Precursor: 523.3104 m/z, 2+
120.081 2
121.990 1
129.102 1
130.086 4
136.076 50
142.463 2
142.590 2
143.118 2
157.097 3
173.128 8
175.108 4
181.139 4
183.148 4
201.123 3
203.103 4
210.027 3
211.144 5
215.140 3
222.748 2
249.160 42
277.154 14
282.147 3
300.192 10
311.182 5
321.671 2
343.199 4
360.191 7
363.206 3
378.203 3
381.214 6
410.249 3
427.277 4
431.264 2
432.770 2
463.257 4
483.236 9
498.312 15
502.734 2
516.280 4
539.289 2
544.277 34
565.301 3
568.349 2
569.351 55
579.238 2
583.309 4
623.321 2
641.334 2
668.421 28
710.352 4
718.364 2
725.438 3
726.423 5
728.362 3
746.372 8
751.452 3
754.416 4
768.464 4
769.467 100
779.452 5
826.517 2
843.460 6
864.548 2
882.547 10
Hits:
* YLTVAAVFR(+6) (prob. 99%)
Calculated mass: 1044.6063 Da
Precursor mass error: -0.1 ppm
Explained intensity: 67%
Bond coverage: 7 of 8
Neutral mass: 1044.606 Da
Fragment annotation: 181.139: y1 | 427.277: y3 | 498.312: y4 | 569.351: y5 | 668.421: y6 | 769.467: y7 | 882.547: y8 | 277.154: b2 | 378.203: b3 | 311.182: y2-17 | 410.249: y3-17 | 751.452: y7-18 | 864.548: y8-18 | 432.770: y8-18(2+) | 360.191: b3-18 | 249.160: a2 | 173.128: int. TV-28 | 201.123: int. TV | 215.140: int. LT | 343.199: int. TVAA | 120.081: imm. F | 136.076: imm. Y

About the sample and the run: The biological source of the sample is Homo sapiens. Sample details: strain: HEK293T; material: cells; extract: FLAG pull-down of PP7-tagged RNA. Enzyme: trypsin. MS/MS on Orbitrap Fusion, fragmentation by HCD.